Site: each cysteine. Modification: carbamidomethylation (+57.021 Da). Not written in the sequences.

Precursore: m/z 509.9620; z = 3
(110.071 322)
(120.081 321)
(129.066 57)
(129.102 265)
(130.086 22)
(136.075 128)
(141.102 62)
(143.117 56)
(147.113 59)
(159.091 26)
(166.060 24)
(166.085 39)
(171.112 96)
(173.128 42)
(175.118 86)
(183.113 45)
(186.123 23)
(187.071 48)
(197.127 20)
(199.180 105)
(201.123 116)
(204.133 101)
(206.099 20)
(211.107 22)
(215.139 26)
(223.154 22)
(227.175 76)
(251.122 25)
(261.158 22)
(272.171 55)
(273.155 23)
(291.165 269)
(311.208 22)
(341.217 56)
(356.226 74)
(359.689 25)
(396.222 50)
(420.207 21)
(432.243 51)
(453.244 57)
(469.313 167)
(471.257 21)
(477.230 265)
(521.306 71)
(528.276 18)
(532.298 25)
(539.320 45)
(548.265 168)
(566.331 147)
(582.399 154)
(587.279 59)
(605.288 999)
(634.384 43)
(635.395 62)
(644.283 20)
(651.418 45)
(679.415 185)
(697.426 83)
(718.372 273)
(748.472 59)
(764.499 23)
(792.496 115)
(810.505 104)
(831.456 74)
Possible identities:
* EVK(gg)LLLLGAGESGK (very high, 99%)
Modifications: a diglycine remnant of ubiquitin on K3
Molecular formula: C67H118N18O22
Precursor mass error: -1.7 ppm
Share of listed intensity explained: 70%
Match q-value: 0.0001
Identified fragments: int(GA) 129.066, y(1)-18 129.102, y(1)-17 130.086, int(LG-28) 143.117, y(1) 147.113, int(LG) 171.112, y(2)-18 186.123, int(GE) 187.071, int(LL-28) 199.180, a(2) 201.123, y(2) 204.133, b(2)-18 211.107, int(LL) 227.175, y(3)-18 273.155, y(3) 291.165, int(K(gg)L) 356.226, y(8)^2 359.689, y(4) 420.207, b(3)-18 453.244, int(K(gg)LL) 469.313, b(3) 471.257, y(5) 477.230, y(6) 548.265, b(4)-18 566.331, int(K(gg)LLL) 582.399, y(7)-18 587.279, y(7) 605.288, b(5)-18 679.415, b(5) 697.426, y(8) 718.372, b(6)-18 792.496, b(6) 810.505, y(9) 831.456

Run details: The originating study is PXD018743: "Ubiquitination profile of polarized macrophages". The specimen is from Mus musculus. Conditions of this sample: material: macrophages; treatment: lipopolysaccharide; extract: K-ε-GG ubiquitin remnant peptide enrichment. The protease used was trypsin. Instrument: Q Exactive; fragmentation: HCD.